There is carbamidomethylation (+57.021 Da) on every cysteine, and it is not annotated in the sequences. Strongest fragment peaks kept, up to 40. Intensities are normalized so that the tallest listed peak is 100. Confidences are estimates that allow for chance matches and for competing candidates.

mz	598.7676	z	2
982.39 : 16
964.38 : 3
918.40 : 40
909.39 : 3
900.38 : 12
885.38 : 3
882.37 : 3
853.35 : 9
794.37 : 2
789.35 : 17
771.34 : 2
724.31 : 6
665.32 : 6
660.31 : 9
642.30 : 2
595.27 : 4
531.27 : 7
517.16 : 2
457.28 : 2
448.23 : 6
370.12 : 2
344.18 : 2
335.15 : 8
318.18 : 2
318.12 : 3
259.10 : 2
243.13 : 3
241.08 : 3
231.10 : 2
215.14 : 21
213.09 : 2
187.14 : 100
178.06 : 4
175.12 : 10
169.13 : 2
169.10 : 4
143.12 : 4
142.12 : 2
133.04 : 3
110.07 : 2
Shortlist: {"TLEEEM(+15.99)LCR": "99%"}
PTMs: oxidation on M6
Molecular formula: C47H81N13O19S2
Theoretical neutral mass: 1195.5213 Da
Explained intensity: 80%
Backbone bonds with an ion: 7 of 8
Order taken from the database: T1-L2
Assigned peaks:
m/z 175.12: y1
m/z 335.15: y2
m/z 448.23: y3
m/z 595.27: y4
m/z 724.31: y5
m/z 853.35: y6
m/z 982.39: y7
m/z 215.14: b2
m/z 344.18: b3
m/z 318.12: y2-NH3
m/z 531.27: y4-CH4SO
m/z 660.31: y5-CH4SO
m/z 789.35: y6-CH4SO
m/z 918.40: y7-CH4SO
m/z 964.38: y7-H2O
m/z 187.14: a2
m/z 243.13: internal LE
m/z 133.04: immonium C(cam)

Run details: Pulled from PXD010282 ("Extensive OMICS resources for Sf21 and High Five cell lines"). The study's record names Spodoptera frugiperda and Trichoplusia ni. Recorded for this sample: strain: Sf21; material: cells; extract: tryptic peptides, high pH reversed-phase prefractionated; method: MaxQuant Andromeda peak list, HCD FTMS. Proteins were proteolysed with trypsin. Where isotope peaks gave a fragment's charge, it was converted to its singly charged m/z.